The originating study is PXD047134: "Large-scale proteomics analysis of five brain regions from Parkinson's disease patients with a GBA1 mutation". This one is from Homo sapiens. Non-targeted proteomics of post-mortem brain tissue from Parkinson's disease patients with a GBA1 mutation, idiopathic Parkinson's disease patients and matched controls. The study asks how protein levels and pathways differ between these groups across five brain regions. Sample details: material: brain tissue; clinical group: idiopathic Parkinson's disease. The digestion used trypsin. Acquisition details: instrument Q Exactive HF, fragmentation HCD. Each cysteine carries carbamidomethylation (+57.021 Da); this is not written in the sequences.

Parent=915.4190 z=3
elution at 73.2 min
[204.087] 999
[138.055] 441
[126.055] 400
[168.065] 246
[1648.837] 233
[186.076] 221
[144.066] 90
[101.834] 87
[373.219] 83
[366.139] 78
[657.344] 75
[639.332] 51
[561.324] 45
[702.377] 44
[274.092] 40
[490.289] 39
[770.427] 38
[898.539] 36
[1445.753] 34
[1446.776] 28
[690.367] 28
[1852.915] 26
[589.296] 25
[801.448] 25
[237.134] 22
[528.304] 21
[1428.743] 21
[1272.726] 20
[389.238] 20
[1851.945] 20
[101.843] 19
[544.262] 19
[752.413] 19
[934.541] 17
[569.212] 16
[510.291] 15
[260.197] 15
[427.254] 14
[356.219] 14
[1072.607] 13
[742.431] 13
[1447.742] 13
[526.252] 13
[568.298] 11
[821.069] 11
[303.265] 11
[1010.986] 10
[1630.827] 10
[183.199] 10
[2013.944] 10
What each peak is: {"HexNAc oxonium": 204.087, "HexNAc fragment oxonium": 138.055, "HexNAc-2H2O oxonium": 168.065, "Y1": 1648.837, "HexNAc-H2O oxonium": 186.076, "HexNAc fragment oxonium": 144.066, "y3": 373.219, "HexHexNAc oxonium": 366.139, "y6": 702.377, "Y0": 1445.753, "y5": 589.296, "y7": 801.448, "Y2": 1851.945, "y10": 1072.607, "Y3": 2013.944}
Possible sequences:
#1 AN[Glycan:HexNAc4Hex3]STGTLVITDPTR - highly likely
Mass error: +2.6 ppm; Cleavages seen: 5 of 13; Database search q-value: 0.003; Protein: Contactin-1 (CNTN1, Q12860); Order not shown by the fragments: A1-T4, G5-L7, T10-D11, P12-R14